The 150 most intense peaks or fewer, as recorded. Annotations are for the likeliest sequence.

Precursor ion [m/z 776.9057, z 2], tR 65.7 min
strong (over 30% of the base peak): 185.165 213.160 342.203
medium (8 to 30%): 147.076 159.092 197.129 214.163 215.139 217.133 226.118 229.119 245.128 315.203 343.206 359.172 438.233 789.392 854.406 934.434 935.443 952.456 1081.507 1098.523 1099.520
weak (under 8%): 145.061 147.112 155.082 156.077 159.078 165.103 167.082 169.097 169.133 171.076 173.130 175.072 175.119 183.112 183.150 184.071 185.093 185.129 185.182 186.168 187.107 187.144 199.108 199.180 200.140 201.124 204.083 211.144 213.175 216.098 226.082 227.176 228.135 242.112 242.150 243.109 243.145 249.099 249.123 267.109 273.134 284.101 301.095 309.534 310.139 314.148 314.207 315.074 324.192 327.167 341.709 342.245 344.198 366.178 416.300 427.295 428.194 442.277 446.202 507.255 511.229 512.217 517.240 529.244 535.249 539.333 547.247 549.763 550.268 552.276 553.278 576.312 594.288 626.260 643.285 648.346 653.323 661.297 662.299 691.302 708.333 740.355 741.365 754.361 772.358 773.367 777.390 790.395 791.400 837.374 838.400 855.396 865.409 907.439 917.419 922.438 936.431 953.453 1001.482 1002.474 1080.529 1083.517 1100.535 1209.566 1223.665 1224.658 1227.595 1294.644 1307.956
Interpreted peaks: y1 at 147.076, y2 at 310.139, y3 at 438.233, y4 at 552.276, y5 at 653.323, y6 at 740.355, y7 at 854.406, y9 at 1098.523, y9²⁺ at 549.763, b2 at 213.160, b3 at 342.203, y4-NH3 at 535.249, y7-NH3 at 837.374, b3-H2O at 324.192, a2 at 185.165, a3 at 314.207, int(IP-CO) at 183.150, int(VE-CO) at 201.124, int(IP) at 211.144, int(TN) at 216.098, int(PF-CO) at 217.133, int(VE) at 229.119, int(NK) at 243.145, int(PF) at 245.128, int(PFN) at 359.172, int(PFNS) at 446.202, int(TNKY) at 507.255, int(PFNST) at 547.247, int(PFNSTN) at 661.297, a2 13C at 186.168, b2 13C at 214.163, b3 13C at 343.206, y9²⁺ 13C at 550.268, y4 13C at 553.278, int(PFNSTN) 13C at 662.299, y6 13C at 741.365, y9 13C at 1099.520
Matches: {"IVEIPFNSTNKYQ": "confident, 99%"}
PTMs: none
Precursor error: +2.3 ppm
Explained intensity: 61%
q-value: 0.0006
Species: Equus caballus
Specificity: one end was not made by the enzyme
Residues whose order the peaks leave open: I1-V2, P5-F6

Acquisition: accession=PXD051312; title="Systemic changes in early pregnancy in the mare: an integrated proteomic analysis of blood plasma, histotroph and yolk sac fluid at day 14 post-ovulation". The specimen is from Equus caballus. Peptides were produced with trypsin as the protease. Frag. method: HCD.